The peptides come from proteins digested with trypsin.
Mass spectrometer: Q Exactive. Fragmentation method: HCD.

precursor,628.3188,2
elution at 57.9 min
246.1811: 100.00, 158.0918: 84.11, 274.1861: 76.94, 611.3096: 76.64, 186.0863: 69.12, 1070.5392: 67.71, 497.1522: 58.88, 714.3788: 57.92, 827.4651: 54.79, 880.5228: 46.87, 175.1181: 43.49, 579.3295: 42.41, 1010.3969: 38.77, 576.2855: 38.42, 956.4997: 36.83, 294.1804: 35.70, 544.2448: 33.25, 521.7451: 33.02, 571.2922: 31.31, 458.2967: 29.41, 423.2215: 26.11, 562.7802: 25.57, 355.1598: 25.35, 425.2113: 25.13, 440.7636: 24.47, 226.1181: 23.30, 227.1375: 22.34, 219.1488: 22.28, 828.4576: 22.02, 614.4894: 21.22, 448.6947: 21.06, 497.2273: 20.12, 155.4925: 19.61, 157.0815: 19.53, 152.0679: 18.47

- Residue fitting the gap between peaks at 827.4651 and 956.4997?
  The gap is 129.0346, which matches glutamate (E), residue mass 129.0426.

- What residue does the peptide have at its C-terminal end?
  K (lysine).

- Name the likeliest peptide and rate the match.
  NANEIYKEFK
Confidence: very high, 99%
Not ruled out: nothing close

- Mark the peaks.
  - 294.1804: y2
- 423.2215: y3
- 714.3788: y5
- 827.4651: y6
- 956.4997: y7
- 1070.5392: y8
- 571.2922: y9(2+)
- 186.0863: b2
- 562.7802: y9-NH3(2+)
- 158.0918: a2

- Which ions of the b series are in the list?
  b2.

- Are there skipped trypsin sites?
  1 (after K7).

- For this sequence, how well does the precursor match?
  The expected m/z is 628.3195, making the error -1.1 ppm.

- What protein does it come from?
  ATPase dynein-related AAA domain-containing protein (aq_2011, O67811), residues 350 to 359.